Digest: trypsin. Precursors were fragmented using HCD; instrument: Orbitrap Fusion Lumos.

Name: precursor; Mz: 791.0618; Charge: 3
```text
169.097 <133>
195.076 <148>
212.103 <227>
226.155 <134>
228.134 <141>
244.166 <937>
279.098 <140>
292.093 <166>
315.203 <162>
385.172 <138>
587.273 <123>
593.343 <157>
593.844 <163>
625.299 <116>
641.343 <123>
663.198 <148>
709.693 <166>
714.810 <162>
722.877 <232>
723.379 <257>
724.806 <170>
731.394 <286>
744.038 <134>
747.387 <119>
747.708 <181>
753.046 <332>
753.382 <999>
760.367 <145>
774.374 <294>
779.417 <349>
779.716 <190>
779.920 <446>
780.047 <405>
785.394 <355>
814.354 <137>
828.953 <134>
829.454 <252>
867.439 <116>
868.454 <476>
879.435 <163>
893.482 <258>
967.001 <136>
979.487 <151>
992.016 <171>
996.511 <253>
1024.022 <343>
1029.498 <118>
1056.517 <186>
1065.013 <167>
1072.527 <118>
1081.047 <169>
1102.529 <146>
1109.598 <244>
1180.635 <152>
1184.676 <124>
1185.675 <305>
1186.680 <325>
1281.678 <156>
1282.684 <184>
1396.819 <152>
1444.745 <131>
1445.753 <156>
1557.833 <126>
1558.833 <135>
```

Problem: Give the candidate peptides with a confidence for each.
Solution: NPNNM(ox)QVLYTALQHSSELAPK
Reliability: very strong
Next best: -

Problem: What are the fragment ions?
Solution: {"195.076": "b2-NH3", "212.103": "b2", "226.155": "y2-H2O", "244.166": "y2", "315.203": "y3", "641.343": "y12^2+", "722.877": "y13^2+", "723.379": "y13^2+ 13C", "731.394": "y7", "753.046": "y20^3+", "779.417": "y14^2+", "779.920": "y14^2+ 13C", "785.394": "precursor-NH3^3+", "814.354": "b7", "828.953": "y15^2+", "829.454": "y15^2+ 13C", "868.454": "y8", "979.487": "y9-NH3", "996.511": "y9", "1109.598": "y10", "1180.635": "y11", "1281.678": "y12", "1282.684": "y12 13C", "1444.745": "y13", "1445.753": "y13 13C", "1557.833": "y14", "1558.833": "y14 13C"}